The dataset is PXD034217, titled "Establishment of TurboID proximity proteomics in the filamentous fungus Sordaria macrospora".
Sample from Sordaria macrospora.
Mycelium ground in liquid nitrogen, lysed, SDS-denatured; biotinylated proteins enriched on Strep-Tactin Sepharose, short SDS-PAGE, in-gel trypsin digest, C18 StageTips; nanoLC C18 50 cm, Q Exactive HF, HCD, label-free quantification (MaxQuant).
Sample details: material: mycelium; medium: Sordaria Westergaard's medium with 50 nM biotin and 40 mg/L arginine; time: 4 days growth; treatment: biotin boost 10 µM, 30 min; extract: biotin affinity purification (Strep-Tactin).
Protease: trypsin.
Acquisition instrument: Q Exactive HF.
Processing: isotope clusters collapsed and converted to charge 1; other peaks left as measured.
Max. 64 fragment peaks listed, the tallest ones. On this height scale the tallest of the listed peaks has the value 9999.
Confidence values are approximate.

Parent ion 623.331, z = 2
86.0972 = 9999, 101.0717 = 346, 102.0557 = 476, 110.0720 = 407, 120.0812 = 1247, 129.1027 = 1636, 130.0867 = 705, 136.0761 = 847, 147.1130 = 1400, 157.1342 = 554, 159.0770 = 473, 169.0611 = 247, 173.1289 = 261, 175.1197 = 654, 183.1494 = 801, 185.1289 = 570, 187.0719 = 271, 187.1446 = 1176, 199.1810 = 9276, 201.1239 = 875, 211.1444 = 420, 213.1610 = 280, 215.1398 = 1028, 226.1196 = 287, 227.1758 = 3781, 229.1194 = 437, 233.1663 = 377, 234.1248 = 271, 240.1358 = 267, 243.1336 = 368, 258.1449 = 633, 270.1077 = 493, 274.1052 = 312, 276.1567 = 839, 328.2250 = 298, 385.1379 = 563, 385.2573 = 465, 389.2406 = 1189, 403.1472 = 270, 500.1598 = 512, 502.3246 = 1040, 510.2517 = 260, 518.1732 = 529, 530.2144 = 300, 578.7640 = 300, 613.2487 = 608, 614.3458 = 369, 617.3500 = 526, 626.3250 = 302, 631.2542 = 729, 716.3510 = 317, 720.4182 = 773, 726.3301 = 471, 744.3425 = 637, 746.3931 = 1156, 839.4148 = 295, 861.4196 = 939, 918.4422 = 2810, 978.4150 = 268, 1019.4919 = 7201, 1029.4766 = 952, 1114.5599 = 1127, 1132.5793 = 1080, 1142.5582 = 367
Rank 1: ILTGDEDLLEK
Match confidence: almost certain, 99%
Modified residues: none; Elemental formula: C54H92N12O21; Matched intensity: 77%; Bonds covered: 10 of 10; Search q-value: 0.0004; From protein: NmrA-like domain-containing protein (SMACR_07672, A0A8S9A211); Location: 203-213; Taxon: Sordaria macrospora; Observed mass: 1244.647 Da
Assigned peaks:
* 86.0972 = Imm-L/I
* 199.1810 = a2
* 1019.4919 = y9
* 227.1758 = b2
* 918.4422 = y8
* 129.1027 = y1-H2O
* 147.1130 = y1
* 389.2406 = y3
* 187.1446 = int. LT-CO
* 746.3931 = y6
* 1114.5599 = y10-H2O
* 1132.5793 = y10
* 502.3246 = y4
* 215.1398 = int. LT
* 861.4196 = y7
* 201.1239 = int. DL-CO
* 276.1567 = y2
* 130.0867 = y1-NH3
* 744.3425 = b7
* 258.1449 = y2-H2O
* 617.3500 = y5
* 102.0557 = Imm-E
* 159.0770 = int. TG
* 726.3301 = b7-H2O
* 229.1194 = int. DL
* 243.1336 = int. LE
* 716.3510 = a7
* 274.1052 = int. TGD
* 328.2250 = b3
* 839.4148 = b8-H2O
* 403.1472 = int. TGDE
* 510.2517 = y9²⁺